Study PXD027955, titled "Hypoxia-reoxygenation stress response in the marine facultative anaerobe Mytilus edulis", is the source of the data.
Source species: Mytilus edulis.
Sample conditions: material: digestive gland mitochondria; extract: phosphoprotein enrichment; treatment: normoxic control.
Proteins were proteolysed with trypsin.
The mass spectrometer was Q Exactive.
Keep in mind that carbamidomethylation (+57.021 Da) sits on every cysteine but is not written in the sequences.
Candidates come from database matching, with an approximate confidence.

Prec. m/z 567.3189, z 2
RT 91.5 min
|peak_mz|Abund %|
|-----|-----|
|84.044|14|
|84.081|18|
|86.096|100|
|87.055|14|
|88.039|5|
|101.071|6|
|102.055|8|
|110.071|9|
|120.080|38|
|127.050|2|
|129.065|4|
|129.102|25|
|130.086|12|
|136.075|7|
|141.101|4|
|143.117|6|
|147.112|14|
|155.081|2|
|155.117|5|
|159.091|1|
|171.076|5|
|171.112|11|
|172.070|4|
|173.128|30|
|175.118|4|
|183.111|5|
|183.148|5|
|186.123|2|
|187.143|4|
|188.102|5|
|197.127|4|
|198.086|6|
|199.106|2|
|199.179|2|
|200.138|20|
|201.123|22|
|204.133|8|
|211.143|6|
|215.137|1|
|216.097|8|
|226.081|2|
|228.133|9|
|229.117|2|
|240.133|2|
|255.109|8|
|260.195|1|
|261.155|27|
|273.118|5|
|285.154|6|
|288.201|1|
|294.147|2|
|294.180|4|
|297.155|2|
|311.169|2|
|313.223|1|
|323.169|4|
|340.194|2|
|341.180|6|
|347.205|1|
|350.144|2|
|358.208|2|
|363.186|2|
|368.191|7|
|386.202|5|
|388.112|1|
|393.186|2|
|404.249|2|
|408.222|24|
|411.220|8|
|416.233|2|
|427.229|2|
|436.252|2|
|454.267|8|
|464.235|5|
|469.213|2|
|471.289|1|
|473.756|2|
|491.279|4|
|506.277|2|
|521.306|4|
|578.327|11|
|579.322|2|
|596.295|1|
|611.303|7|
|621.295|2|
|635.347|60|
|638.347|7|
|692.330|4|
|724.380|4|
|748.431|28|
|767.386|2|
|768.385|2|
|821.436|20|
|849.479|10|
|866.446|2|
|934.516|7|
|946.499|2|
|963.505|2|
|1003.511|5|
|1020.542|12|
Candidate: LGNTLGGLFGGK (0.99)
Calculated mass: 1132.6241 Da | Precursor error: -0.7 ppm | Share of listed intensity explained: 63% | Bonds covered: 11 of 11 | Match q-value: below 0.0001 | Protein match: Hypoxia up-regulated protein 1 (MEDL_67483, A0A8S3VM98) | Residues: 484-495 | Measured neutral mass: 1132.623 Da
Peaks accounted for: 84.081 immonium K-NH3, 86.096 immonium L/I, 87.055 immonium N, 120.080 immonium F, 129.102 y1-H2O+, 130.086 y1-NH3+, 143.117 a2+, 147.112 y1+, 171.112 b2+, 172.070 int GN, 186.123 y2-H2O+, 187.143 int TL-CO, 188.102 int NT-CO, 197.127 int TL-H2O, 198.086 int NT-H2O, 204.133 y2+, 215.137 int TL, 216.097 int NT, 228.133 int LGG, 255.109 int GNT-H2O, 261.155 y3+, 273.118 int GNT, 285.154 b3+, 358.208 a4+, 368.191 b4-H2O+, 386.202 b4+, 408.222 y4+, 416.233 y9-H2O++, 473.756 y10-NH3++, 521.306 y5+, 578.327 y6+, 635.347 y7+, 748.431 y8+, 849.479 y9+, 946.499 y10-NH3+, 1003.511 y11-NH3+, 1020.542 y11+